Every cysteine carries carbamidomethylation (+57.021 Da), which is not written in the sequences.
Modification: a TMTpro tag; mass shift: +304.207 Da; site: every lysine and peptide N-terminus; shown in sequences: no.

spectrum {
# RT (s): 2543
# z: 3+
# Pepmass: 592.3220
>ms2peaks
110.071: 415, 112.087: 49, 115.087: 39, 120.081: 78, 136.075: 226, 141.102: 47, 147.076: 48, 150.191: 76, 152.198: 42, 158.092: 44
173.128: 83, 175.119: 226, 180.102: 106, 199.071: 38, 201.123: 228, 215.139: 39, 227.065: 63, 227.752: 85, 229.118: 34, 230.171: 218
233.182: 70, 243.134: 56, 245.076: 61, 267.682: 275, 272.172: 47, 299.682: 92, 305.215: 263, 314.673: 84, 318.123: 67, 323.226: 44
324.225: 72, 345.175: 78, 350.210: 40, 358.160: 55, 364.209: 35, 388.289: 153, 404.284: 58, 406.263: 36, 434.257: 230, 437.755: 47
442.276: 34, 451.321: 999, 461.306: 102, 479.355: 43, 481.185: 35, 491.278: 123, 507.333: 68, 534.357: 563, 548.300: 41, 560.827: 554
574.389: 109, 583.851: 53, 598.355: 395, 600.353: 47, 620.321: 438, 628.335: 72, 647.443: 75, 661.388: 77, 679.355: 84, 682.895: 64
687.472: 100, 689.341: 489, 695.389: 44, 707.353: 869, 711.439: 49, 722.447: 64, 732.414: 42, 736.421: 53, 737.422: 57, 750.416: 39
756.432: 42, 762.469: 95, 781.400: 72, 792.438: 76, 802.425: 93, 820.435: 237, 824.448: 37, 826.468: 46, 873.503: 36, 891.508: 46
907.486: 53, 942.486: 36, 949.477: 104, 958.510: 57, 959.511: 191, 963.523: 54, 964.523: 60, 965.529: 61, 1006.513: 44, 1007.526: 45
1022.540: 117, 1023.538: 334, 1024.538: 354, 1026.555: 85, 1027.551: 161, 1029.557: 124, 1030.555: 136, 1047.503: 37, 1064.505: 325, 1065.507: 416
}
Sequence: EGESLEDLM(+15.99)K, 90%
Modified residues: oxidation on M9
Formula: C63[13C]14H129N13[15N]4O27S
Mass error: +7.1 ppm
Protein match: Plastin-2 (LCP1, P13796)
Location: 254-263
Order taken from the database: none
Annotated peaks:
451.321,y1
707.353,b4
534.357,y2-CH4SO
689.341,b4-H2O
620.321,b3
1065.507,b7 M+1
598.355,y2
1064.505,b7
267.682,y2-CH4SO^2
305.215,whole tag
820.435,b5
434.257,b1
491.278,b2
949.477,b6
762.469,y4-CH4SO
802.425,b5-H2O
299.682,y2^2
679.355,a4
792.438,a5
647.443,y3-CH4SO
358.160,int(LED)
711.439,y3
826.468,y4
891.508,y5-CH4SO
406.263,a1

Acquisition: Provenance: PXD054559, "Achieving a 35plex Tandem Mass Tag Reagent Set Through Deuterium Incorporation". The sample was taken from Homo sapiens. Conditions of this sample: material: cells. The peptides result from digestion with trypsin. Fragmentation: HCD.